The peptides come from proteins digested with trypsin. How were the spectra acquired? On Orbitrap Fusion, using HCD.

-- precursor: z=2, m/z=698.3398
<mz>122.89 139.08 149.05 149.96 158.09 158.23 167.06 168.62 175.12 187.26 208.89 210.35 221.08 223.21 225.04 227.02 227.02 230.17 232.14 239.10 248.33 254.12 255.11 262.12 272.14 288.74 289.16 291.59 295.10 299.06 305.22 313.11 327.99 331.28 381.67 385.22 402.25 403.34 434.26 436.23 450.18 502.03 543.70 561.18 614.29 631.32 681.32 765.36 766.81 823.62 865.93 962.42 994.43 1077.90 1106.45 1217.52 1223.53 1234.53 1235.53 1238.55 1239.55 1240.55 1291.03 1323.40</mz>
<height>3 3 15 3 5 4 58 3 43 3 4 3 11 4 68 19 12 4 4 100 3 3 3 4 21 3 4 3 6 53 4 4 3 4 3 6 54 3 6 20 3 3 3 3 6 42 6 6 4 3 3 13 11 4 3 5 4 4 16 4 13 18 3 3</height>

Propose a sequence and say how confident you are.
(tmtpro)-ESEDNDLNR
Confidence: confident

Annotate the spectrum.
mz,ion
175.12,y1
289.16,y2
402.25,y3
631.32,y5
962.42,y8
434.26,b1
765.36,b4
994.43,b6
158.09,y1-17
272.14,y2-17
385.22,y3-17
614.29,y5-17
305.22,tag ion

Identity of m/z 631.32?
That peak, m/z 631.32, is y5: the last 5 residues (NDLNR), charge 1+.

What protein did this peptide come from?
17S U2 SnRNP complex component HTATSF1 (Htatsf1, A6KSQ2), residues 536 to 544.

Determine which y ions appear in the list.
y1, y2, y3, y5 and y8.

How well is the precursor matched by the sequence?
The calculated m/z equals 698.3372; accordingly, the error equals +3.7 ppm.